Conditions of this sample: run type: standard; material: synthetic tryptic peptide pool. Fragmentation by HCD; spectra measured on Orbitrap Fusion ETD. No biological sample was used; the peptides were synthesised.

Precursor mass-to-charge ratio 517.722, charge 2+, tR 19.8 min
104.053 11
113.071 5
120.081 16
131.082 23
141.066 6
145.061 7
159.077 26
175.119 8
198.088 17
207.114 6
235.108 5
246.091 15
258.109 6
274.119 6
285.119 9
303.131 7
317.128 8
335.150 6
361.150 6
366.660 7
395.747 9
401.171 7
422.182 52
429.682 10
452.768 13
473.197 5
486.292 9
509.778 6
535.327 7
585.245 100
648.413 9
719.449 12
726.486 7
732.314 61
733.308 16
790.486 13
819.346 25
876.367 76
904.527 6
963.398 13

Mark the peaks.
175.119 is y(1) +R | 335.150 is y(2) +C(+57.02) | 422.182 is y(3) +S | 585.245 is y(4) +Y | 732.314 is y(5) +F | 366.660 is y(5)²⁺ | 819.346 is y(6) +S | 876.367 is y(7) +G | 963.398 is y(8) +S | 159.077 is b(2) +AS | 303.131 is b(4) +GS | 401.171 is y(6)-H2O²⁺ | 429.682 is y(7)-H2O²⁺ | 473.197 is y(8)-H2O²⁺ | 141.066 is b(2)-H2O | 198.088 is b(3)-H2O | 285.119 is b(4)-H2O | 131.082 is a(2) | 145.061 is int SG | 207.114 is int SF-CO | 235.108 is int SF | 120.081 is immonium F | 733.308 is y(5) isotope

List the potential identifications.
1. ASGSFYSC(+57.02)R: confident
Probably mixed in: MNAAIKM(+15.99)LK (2+, m/z 518.29): 246.091 is b(2) | 317.128 is b(3) | 535.327 is y(4) | 648.413 is y(5) | 719.449 is y(6) | 790.486 is y(7) | 904.527 is y(8)